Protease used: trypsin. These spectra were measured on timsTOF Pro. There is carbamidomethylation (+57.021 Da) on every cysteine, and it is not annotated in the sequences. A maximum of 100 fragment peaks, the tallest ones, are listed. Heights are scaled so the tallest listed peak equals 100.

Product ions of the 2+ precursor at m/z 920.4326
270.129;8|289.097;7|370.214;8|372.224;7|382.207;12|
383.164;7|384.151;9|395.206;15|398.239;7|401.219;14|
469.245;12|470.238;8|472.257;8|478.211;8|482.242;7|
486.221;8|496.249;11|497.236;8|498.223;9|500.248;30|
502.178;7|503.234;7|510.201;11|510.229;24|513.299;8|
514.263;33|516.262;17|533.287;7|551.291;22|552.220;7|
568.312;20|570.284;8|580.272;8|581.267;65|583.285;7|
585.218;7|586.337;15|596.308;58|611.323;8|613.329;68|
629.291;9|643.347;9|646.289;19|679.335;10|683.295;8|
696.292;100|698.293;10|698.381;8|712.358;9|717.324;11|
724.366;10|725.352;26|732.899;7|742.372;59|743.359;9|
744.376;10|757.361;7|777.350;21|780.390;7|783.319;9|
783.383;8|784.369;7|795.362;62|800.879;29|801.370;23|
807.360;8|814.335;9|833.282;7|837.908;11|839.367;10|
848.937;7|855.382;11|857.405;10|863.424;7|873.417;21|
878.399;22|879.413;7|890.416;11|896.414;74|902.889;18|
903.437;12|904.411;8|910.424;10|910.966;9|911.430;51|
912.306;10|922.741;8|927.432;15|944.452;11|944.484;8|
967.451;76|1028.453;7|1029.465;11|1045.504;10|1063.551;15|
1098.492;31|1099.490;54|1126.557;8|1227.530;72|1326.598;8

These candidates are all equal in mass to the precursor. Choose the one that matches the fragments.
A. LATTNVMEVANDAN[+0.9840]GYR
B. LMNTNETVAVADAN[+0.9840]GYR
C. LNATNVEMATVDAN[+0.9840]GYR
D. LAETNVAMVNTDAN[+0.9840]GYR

C fits best.

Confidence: near certain
Fragment matches: b4-H2O (382.21), y3 (395.21), b5-H2O (496.25), b5-NH3 (497.24), y4 (510.23), b5 (514.26), y5 (581.27), b6-NH3 (596.31), b6 (613.33), y6 (696.29), b7-H2O (724.37), b7-NH3 (725.35), b7 (742.37), y7-H2O (777.35), y7 (795.36), y16-NH3++ (855.38), b8 (873.42), y8-H2O (878.40), y8 (896.41), prec-H2O++ (911.43), b9-NH3 (927.43), b9 (944.45), y9 (967.45), b10 (1045.50), y10 (1098.49), b11-H2O (1126.56), y11 (1227.53), y12 (1326.60)